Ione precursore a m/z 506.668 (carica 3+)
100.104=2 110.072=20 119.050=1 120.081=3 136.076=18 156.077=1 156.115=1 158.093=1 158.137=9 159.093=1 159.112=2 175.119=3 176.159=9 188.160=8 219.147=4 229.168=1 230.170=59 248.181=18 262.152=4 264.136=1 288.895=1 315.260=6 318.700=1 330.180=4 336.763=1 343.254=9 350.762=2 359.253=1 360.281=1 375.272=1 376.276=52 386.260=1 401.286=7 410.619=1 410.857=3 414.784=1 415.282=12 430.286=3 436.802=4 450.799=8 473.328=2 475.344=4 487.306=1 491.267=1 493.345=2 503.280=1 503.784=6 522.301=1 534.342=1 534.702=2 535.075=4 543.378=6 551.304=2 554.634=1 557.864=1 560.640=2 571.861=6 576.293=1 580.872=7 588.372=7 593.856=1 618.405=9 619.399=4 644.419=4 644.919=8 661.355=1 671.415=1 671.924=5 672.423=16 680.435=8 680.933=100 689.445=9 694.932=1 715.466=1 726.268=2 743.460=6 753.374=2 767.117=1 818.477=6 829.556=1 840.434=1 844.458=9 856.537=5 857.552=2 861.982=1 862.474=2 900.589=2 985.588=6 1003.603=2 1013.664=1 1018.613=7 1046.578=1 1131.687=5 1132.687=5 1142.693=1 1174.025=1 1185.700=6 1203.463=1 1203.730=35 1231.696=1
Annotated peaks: y1 +K[+229.1629] at 376.276 | y3 +LE at 618.405 | y4 +A at 689.445 | y5 +E at 818.477 | y6^2 +K[+229.1629] at 588.372 | b1 +[+229.1629]-L at 343.254 | b2^2 +K[+229.1629] at 350.762 | b3 +E at 829.556 | b3^2 at 415.282 | b4 +A at 900.589 | b4^2 at 450.799 | b5 +L at 1013.664 | b6^2 +E at 571.861 | y1-NH3 at 359.253 | y2-H2O at 487.306 | y4-NH3 at 672.423 | a1 at 315.260 | cleaved tag at 230.170
Putative peptide: [+229.1629]-LK[+229.1629]EALEK[+229.1629]
How sure: 95%
Chemical formula: C61[13C]12H127N12[15N]3O18 | Theoretical neutral mass: 1516.9797 Da | Intensity explained: 33% | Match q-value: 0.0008

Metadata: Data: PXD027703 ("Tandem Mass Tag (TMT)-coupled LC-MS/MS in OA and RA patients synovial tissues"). The sample material stems from Homo sapiens. The sample: run type: fraction series; material: synovial tissue; mixed groups: rheumatoid arthritis pools and osteoarthritis pools; extract: high pH reversed-phase peptide fraction. Cleaved with trypsin. Tandem mass spectra were obtained on Q Exactive by means of HCD fragmentation.